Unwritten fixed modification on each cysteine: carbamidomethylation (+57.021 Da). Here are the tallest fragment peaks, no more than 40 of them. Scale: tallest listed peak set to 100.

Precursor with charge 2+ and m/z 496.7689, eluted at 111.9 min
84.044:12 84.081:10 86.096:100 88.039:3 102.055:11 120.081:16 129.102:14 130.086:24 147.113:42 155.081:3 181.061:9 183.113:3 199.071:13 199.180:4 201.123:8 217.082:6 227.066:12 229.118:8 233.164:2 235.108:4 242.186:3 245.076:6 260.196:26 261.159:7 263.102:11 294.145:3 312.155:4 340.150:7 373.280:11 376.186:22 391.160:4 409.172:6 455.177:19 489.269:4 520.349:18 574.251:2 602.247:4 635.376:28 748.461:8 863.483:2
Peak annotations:
147.113,y1 +K
260.196,y2 +I
373.280,y3 +L
520.349,y4 +F
635.376,y5 +D
748.461,y6 +L
863.483,y7 +D
245.076,b2 +ED
129.102,y1-H2O
130.086,y1-NH3
242.186,y2-H2O
227.066,b2-H2O
340.150,b3-H2O
455.177,b4-H2O
602.247,b5-H2O
102.055,a1
217.082,a2
201.123,int. DL-CO
229.118,int. DL
233.164,int. FL-CO
235.108,int. DF-CO
261.159,int. FL
263.102,int. DF
376.186,int. LDF
489.269,int. LDFL
84.044,Imm-E-H2O
84.081,Imm-K-NH3
86.096,Imm-L/I
88.039,Imm-D
120.081,Imm-F
Interpretation: EDLDFLIK
Estimated probability: 0.99
Mods: none | Chemical formula: C46H73N9O15 | Monoisotopic mass: 991.5226 Da | Precursor mass error: +0.6 ppm | Share of listed intensity explained: 90% | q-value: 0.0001 | Protein's organism: Caenorhabditis elegans | Observed mass: 991.523 Da | Order not fixed by the main ion series: none

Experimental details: This sample is of Caenorhabditis elegans origin. Experimental condition: material: whole animals, neuronal proteins labelled by TurboID; genotype: pkc-1(nj3) loss of function; pan-neuronal TurboID; time: young adult; extract: streptavidin-enriched proteins, total peptides. Digested with trypsin. Recorded with HCD fragmentation (instrument: Q Exactive HF).